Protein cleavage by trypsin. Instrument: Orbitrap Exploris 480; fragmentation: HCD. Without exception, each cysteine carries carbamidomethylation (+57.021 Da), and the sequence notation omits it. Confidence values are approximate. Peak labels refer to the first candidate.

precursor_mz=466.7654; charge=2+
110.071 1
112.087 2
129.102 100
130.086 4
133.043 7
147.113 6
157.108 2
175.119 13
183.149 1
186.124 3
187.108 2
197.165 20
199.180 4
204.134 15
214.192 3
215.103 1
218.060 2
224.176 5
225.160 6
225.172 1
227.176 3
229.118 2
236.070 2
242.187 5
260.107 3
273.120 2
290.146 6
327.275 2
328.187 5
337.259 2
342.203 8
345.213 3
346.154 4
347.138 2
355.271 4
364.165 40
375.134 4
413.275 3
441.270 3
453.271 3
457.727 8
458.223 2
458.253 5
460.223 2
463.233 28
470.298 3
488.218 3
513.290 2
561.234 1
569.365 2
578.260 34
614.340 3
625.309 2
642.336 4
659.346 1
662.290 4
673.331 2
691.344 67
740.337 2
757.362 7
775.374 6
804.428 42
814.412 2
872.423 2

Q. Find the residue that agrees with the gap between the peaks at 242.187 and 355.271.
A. That is a gap of 113.084, so it matches leucine or isoleucine (L/I) (residue mass 113.084).

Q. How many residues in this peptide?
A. The peptide is 8 residues long.

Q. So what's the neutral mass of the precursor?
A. It is 931.516 Da, since (m/z − 1.00728) × 2 gives that value.

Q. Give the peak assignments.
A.
147.113 y1 +K
204.134 y2 +G
364.165 y3 +C
463.233 y4 +V
578.260 y5 +D
691.344 y6 +I
804.428 y7 +L
242.187 b2 +KL
355.271 b3 +I
470.298 b4 +D
569.365 b5 +V
129.102 y1-18
130.086 y1-17
186.124 y2-18
187.108 y2-17
346.154 y3-18
347.138 y3-17
561.234 y5-17
673.331 y6-18
224.176 b2-18
225.160 b2-17
337.259 b3-18
453.271 b4-17
214.192 a2
327.275 a3
458.253 p-17^2
199.180 LI-28 internal
215.103 DV internal
218.060 CG internal
227.176 LI internal
229.118 ID internal
260.107 VC internal
328.187 IDV internal
342.203 LID internal
375.134 DVC internal
441.270 LIDV internal
488.218 IDVC internal
133.043 immonium C(cam)

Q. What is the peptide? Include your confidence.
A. KLIDVCGK, probability 99%
Likely co-fragmented peptide: RLGWEDR [z=2] - y1 175.119, y2 290.146, b4 513.290, b5 642.336, y5 662.290, b6 757.362, y6 775.374